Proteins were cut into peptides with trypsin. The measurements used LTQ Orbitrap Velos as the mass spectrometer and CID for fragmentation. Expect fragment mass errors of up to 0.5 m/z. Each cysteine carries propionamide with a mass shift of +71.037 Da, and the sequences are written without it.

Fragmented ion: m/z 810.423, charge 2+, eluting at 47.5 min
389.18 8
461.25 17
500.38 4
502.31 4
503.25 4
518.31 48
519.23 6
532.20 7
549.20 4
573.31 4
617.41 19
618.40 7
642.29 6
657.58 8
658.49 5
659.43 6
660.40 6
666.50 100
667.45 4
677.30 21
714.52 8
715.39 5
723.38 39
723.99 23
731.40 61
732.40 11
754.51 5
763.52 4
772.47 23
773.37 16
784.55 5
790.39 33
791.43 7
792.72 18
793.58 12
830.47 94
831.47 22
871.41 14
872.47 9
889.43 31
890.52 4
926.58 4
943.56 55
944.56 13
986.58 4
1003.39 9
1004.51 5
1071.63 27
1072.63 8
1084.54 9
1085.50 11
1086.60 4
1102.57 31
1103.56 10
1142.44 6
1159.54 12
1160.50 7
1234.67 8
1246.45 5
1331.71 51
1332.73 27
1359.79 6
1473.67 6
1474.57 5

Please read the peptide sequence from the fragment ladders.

For precursor m/z 810.423 and charge 2+: neutral mass 1618.831 Da.

The y series is read from the C-terminus and starts from water plus a proton (19.018):
y ion 461.25: +442.23 = a stretch that the mass alone does not identify
y ion 518.31: +57.06 = G
y ion 617.41: +99.10 = V
y ion 731.40: +113.99 = N
y ion 830.47: +99.07 = V
y ion 943.56: +113.09 = L/I
y ion 1071.63: +128.07 = K/Q
y ion 1234.67: +163.04 = Y
y ion 1331.71: +97.04 = P
Remaining mass between the last y ion and MH+: 288.13 = a gap that could be C(+71.04) + N

b series, N-terminal residue first, counted from a proton (1.007):
b ion 549.20: +548.19 = a stretch that the mass alone does not identify
b ion 677.30: +128.10 = K/Q
b ion 790.39: +113.09 = L/I
b ion 889.43: +99.04 = V
b ion 1003.39: +113.96 = N
b ion 1102.57: +99.18 = V
b ion 1159.54: +56.97 = G
b ion 1359.79: +200.25 = a gap that could be A + E, or L/I + S, or T + V
b ion 1473.67: +113.88 = N
Subtracting water and the last b ion from MH+: 128.16 = K/Q

Together the steps give <288.13>PY(K/Q)LVNVG<200.25>N(K/Q), with each open stretch written as its mass. Any L could be I.

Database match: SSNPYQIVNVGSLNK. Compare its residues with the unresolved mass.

288.13: SSN, 288.107 by calculation
200.25: SL, 200.116 by calculation
The peptide's calculated mass is 1618.831 Da.

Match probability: 99%
Assigned peaks:
- y4, 461.25
- y5-H2O, 500.38
- y5, 518.31
- y5 iso1, 519.23
- b5-NH3, 532.20
- b5, 549.20
- y6, 617.41
- y6 iso1, 618.40
- b6-H2O, 659.43
- b6-NH3, 660.40
- y12++, 666.50
- b6, 677.30
- y13++, 723.38
- y7, 731.40
- y7 iso1, 732.40
- b7-H2O, 772.47
- b7, 790.39
- b7 iso1, 791.43
- y8, 830.47
- y8 iso1, 831.47
- b8-H2O, 871.41
- b8, 889.43
- b8 iso1, 890.52
- y9-NH3, 926.58
- y9, 943.56
- y9 iso1, 944.56
- b9-NH3, 986.58
- b9, 1003.39
- b9 iso1, 1004.51
- y10, 1071.63
- y10 iso1, 1072.63
- b10-H2O, 1084.54
- b10-NH3, 1085.50
- b10-NH3 iso1, 1086.60
- b10, 1102.57
- b10 iso1, 1103.56
- b11, 1159.54
- b11 iso1, 1160.50
- y11, 1234.67
- y12, 1331.71
- y12 iso1, 1332.73
- b13, 1359.79
- b14, 1473.67
- b14 iso1, 1474.57